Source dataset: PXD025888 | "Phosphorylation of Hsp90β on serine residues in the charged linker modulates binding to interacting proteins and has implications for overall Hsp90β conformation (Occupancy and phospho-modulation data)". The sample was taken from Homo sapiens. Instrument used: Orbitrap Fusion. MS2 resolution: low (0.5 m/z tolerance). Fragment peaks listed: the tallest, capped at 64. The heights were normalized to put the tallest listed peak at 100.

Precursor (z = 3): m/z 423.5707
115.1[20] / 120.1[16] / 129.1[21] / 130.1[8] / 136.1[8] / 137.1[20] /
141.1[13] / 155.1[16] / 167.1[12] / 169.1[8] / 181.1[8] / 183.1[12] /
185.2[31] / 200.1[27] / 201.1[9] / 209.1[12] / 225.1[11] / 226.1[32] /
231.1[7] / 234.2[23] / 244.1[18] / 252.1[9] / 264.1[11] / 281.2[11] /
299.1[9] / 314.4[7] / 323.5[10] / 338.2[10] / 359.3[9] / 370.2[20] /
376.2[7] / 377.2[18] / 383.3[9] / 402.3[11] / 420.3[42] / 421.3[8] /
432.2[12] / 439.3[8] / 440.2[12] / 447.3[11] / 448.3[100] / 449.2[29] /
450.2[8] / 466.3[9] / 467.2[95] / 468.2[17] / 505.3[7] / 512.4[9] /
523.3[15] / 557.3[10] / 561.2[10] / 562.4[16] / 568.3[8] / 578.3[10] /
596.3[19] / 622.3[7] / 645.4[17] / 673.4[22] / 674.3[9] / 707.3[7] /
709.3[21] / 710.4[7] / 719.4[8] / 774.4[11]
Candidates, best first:
#1 R(+10)PLAPQEPANR(+10): 0.99
Modified residues: a heavy SILAC label on R1 and a heavy SILAC label on R11
Formula: C41[13C]12H89N11[15N]8O16
Monoisotopic mass: 1267.6900 Da
Precursor mass error: +0.2 ppm
Bond coverage: 8 of 10
Taxon: Homo sapiens
Precursor neutral mass: 1267.690 Da
Order not shown by the fragments: R1-P2, P5-Q6
Annotated peaks:
448.3	b_4
467.2	y_4
420.3	a_4
185.2	y_1
234.2	y_4²⁺
673.4	b_6
370.2	y_3
596.3	y_5
377.2	b_3
468.2	y_4 isotope
167.1	y_1-H2O
264.1	b_2
281.2	y_2-H2O
674.3	b_6 isotope
299.1	y_2
707.3	y_6-NH3